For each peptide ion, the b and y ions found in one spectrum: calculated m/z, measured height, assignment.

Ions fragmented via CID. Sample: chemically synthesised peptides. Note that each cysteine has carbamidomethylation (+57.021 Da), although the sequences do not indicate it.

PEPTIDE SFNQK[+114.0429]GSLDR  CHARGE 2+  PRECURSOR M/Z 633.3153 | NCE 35
235.108 5 b2
290.146 14 y2
349.151 3 b3
388.688 1 b6++
403.230 12 y3
459.244 10 y7++
477.209 8 b4
490.262 20 y4
516.265 72 y8++
547.283 100 y5
589.799 9 y9++
719.347 31 b5
776.369 7 b6
789.421 32 y6
863.401 6 b7
917.480 13 y7
976.485 9 b8
1031.523 10 y8
1091.512 13 b9

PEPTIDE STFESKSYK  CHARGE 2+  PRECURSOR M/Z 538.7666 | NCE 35
189.087 8 b2
310.176 5 y2
336.155 2 b3
340.666 1 b6++
371.193 1 y6++
397.208 16 y3
444.727 100 y7++
465.198 9 b4
495.251 17 y8++
525.303 10 y4
552.230 3 b5
612.335 36 y5
680.325 3 b6
741.378 30 y6
767.357 5 b7
888.446 39 y7
930.420 13 b8

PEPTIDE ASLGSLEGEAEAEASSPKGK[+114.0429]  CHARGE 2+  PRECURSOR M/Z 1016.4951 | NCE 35
318.177 10 y2
446.272 14 y3
529.298 3 b6
543.325 86 y4
559.278 1 y10++
594.796 1 y11++
630.357 53 y5
658.341 8 b7
687.828 1 y13++
715.362 3 b8
717.389 51 y6
752.350 3 y14++
788.426 76 y7
808.892 13 y15++
844.405 11 b9
852.408 10 y16++
880.919 24 y17++
886.421 2 b19++
915.442 9 b10
917.469 45 y8
937.461 24 y18++
980.977 8 y19++
988.506 72 y9
1044.484 14 b11
1115.521 11 b12
1117.548 45 y10
1188.585 64 y11
1244.564 17 b13
1315.601 16 b14
1317.628 17 y12
1374.650 100 y13
1402.633 12 b15
1489.665 8 b16
1503.692 42 y14
1616.776 9 y15
1703.808 3 y16
1714.813 5 b18
1760.830 4 y17
1771.834 5 b19

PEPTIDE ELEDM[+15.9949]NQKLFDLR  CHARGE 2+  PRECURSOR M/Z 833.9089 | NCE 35
288.203 100 y2
403.230 12 y3
487.203 2 b4
550.298 24 y4
559.263 5 b9++
590.811 31 y9++
634.239 2 b5
648.324 31 y10++
663.382 31 y5
712.846 21 y11++
769.388 14 y12++
791.477 14 y6
876.340 5 b7
919.536 7 y7
1004.435 2 b8
1033.579 10 y8
1117.519 10 b9
1180.614 7 y9
1264.588 5 b10
1379.615 69 b11

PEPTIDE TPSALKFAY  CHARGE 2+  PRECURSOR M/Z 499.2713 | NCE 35
182.081 23 y1
199.108 29 b2
253.118 7 y2
286.140 3 b3
321.186 4 y5++
357.177 8 b4
400.187 18 y3
408.734 15 b8++
448.747 100 y8++
470.261 11 b5
528.282 18 y4
598.356 8 b6
641.366 34 y5
712.403 15 y6
745.424 7 b7
799.435 53 y7
816.461 38 b8
896.488 2 y8

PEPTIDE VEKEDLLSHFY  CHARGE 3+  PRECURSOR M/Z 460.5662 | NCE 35
182.081 9 y1
229.118 13 b2
277.124 1 y4++
301.145 10 b5++
329.150 12 y2
333.666 33 y5++
357.687 28 b6++
390.208 4 y6++
414.229 22 b7++
466.208 3 y3
486.256 11 b4
512.243 4 y8++
526.275 12 b9++
553.241 100 y4
576.290 54 y9++
599.809 25 b10++
601.283 16 b5
640.812 47 y10++
666.325 50 y5
714.367 39 b6
779.409 4 y6

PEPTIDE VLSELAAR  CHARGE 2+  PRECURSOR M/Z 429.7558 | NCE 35
175.119 2 y1
213.160 32 b2
246.156 5 y2
300.192 4 b3
317.193 10 y3
323.680 3 y6++
380.222 1 y7++
542.318 5 b5
559.320 6 y5
613.356 4 b6
646.352 100 y6
684.393 1 b7
759.436 3 y7

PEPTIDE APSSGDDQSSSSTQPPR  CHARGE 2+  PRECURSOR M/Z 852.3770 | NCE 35
256.129 2 b3
272.172 2 y2
343.161 1 b4
369.224 100 y3
400.183 2 b5
497.283 11 y4
515.210 10 b6
598.331 11 y5
630.237 23 b7
685.363 20 y6
724.816 2 y14++
758.295 9 b8
772.395 28 y7
816.858 35 y16++
845.327 1 b9
859.427 18 y8
932.359 2 b10
946.459 41 y9
1019.391 4 b11
1074.517 40 y10
1106.423 2 b12
1189.544 21 y11
1207.471 3 b13
1304.571 7 y12
1335.530 47 b14
1361.593 7 y13
1448.625 8 y14
1535.657 11 y15

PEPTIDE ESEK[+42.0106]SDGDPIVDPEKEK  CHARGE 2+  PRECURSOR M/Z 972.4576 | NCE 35
404.250 3 y3
516.230 3 b4
585.306 6 y10++
603.262 1 b5
613.817 1 y11++
630.346 59 y5
718.289 5 b6
745.373 15 y6
799.899 7 y14++
844.441 7 y7
864.420 2 y15++
890.337 29 b8
899.405 1 b16++
907.936 8 y16++
957.525 1 y8
1054.578 100 y9
1100.474 4 b10
1169.605 3 y10
1199.543 8 b11
1226.626 24 y11
1314.570 16 b12
1341.653 5 y12
1428.685 7 y13
1540.665 1 b14

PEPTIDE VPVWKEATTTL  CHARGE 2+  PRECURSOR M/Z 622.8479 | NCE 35
197.128 7 b2
233.150 10 y2
296.197 6 b3
334.197 2 y3
435.245 4 y4
456.253 1 b8++
475.253 2 y8++
482.276 7 b4
506.282 4 y5
524.787 6 y9++
557.301 15 b10++
573.314 100 y10++
610.371 3 b5
635.325 1 y6
739.414 3 b6
763.420 18 y7
810.451 12 b7
911.499 11 b8
949.499 36 y8
1012.546 15 b9
1048.567 21 y9
1113.594 2 b10
1145.620 4 y10

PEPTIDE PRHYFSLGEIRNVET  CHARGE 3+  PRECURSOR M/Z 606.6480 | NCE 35
249.108 2 y2
351.180 4 b5++
394.696 5 b6++
451.238 13 b7++
479.748 8 b8++
515.780 1 y9++
544.270 12 b9++
554.283 2 b4
559.296 1 y10++
618.321 5 y5
678.862 4 b11++
701.352 2 b5
714.362 2 y12++
731.405 5 y6
735.884 9 b12++
782.891 1 y13++
785.418 69 b13++
788.384 3 b6
849.939 100 b14++
860.447 2 y7
901.468 3 b7
917.469 8 y8

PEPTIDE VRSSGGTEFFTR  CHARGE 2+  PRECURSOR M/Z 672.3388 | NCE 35
256.177 11 b2
276.167 9 y2
343.209 3 b3
387.691 3 b8++
423.235 11 y3
461.225 2 b9++
487.262 3 b5
534.759 3 b10++
544.284 3 b6
570.303 85 y4
585.283 5 b11++
622.805 11 y11++
645.331 12 b7
699.346 6 y5
774.374 86 b8
800.394 8 y6
857.415 14 y7
914.437 25 y8
921.442 37 b9
1001.469 25 y9
1068.511 31 b10
1088.501 100 y10
1169.559 25 b11